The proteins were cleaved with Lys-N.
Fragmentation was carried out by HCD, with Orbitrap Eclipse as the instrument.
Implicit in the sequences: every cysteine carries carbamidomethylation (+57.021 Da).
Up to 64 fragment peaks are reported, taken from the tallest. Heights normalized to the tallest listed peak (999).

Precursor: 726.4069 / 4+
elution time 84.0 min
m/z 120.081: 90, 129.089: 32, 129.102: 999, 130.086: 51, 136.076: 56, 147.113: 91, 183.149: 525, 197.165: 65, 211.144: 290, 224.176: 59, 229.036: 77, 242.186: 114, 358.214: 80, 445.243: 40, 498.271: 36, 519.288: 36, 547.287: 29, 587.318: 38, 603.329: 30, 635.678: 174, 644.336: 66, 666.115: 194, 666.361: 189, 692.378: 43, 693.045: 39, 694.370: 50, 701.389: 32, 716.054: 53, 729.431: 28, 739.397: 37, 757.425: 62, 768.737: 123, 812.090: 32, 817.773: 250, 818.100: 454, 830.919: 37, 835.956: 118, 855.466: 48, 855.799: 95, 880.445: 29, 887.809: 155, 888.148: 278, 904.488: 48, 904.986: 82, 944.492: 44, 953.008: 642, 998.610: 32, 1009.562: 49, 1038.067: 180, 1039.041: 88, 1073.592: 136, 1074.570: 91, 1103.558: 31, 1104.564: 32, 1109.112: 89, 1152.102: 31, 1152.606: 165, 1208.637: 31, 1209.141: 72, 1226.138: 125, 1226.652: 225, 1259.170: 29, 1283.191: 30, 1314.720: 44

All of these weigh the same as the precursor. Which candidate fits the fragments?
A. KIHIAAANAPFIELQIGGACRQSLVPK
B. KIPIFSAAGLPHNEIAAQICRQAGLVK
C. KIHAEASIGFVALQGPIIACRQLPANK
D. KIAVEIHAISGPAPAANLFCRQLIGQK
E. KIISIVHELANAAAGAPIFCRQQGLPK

B, that is, KIPIFSAAGLPHNEIAAQICRQAGLVK.

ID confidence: 99%
Fragment assignments: y1 147.113, y12 1314.720, y15 2+ 835.956, y16 2+ 904.488, y16 3+ 603.329, y17 2+ 953.008, y17 3+ 635.678, y18 2+ 1009.562, y19 2+ 1038.067, y19 3+ 692.378, y20 2+ 1073.592, y20 3+ 716.054, y21 2+ 1109.112, y22 2+ 1152.606, y22 3+ 768.737, y23 2+ 1226.138, y23 3+ 817.773, y24 3+ 855.466, y25 3+ 887.809, y25 4+ 666.115, b2 242.186, b10 998.610, b22 2+ 1208.637, y1-H2O 129.102, y1-NH3 130.086, y11-NH3 1226.652, y17-NH3 2+ 944.492, b2-H2O 224.176, int(IP-CO) 183.149, int(IP) 211.144, int(PIF) 358.214, int(PIFS) 445.243, int(PIFSAA) 587.318, F immonium 120.081, y25 4+ isotope 666.361, y23 3+ isotope 818.100, y24 3+ isotope 855.799, y25 3+ isotope 888.148, y16 2+ isotope 904.986, b22 2+ isotope 1209.141